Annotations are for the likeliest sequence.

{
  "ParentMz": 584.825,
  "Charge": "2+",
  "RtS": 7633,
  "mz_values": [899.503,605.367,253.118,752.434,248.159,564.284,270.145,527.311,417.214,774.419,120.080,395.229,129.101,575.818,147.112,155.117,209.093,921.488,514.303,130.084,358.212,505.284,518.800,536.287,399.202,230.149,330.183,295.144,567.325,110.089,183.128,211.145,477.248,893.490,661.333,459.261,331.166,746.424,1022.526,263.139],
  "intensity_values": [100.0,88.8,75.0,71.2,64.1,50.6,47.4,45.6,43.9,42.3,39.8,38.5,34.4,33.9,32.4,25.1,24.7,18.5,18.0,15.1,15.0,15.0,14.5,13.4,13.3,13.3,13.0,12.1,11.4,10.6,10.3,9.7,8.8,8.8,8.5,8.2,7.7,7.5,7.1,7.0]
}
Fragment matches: 899.503: y7 | 605.367: y5 | 253.118: b2-NH3 | 752.434: y6 | 248.159: y2 | 564.284: b4 | 270.145: b2 | 417.214: b3 | 774.419: b6 | 120.080: imm F | 395.229: y3 | 129.101: y1-H2O | 575.818: precursor-H2O²⁺ | 147.112: y1 | 921.488: b7 | 514.303: y8²⁺ | 130.084: y1-NH3 | 358.212: internal FPL | 505.284: internal FFPL | 536.287: a4 | 399.202: b3-H2O | 230.149: y2-H2O | 295.144: internal FF | 211.145: internal PL | 893.490: a7 | 661.333: b5 | 459.261: internal PLFT | 746.424: a6 | 1022.526: b8
Call: [+26.0157]-DKFFPLFTK
Est. probability: 0.85
Modifications: an acetaldehyde adduct on the N-terminus
Theoretical neutral mass: 1167.6328 Da
Share of listed intensity explained: 84%
Bonds covered: 8 of 8
From protein: GST N-terminal domain-containing protein (HPBE_LOCUS19798, A0A183GCB3)
Location: 135-143
Observed mass: 1167.635 Da
Order not shown by the fragments: none

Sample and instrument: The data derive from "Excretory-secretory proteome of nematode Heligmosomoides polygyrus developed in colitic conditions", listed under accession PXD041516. organism=Heligmosomoides polygyrus bakeri. Enzyme: trypsin. The experiment used LTQ Orbitrap Elite as its mass spectrometer.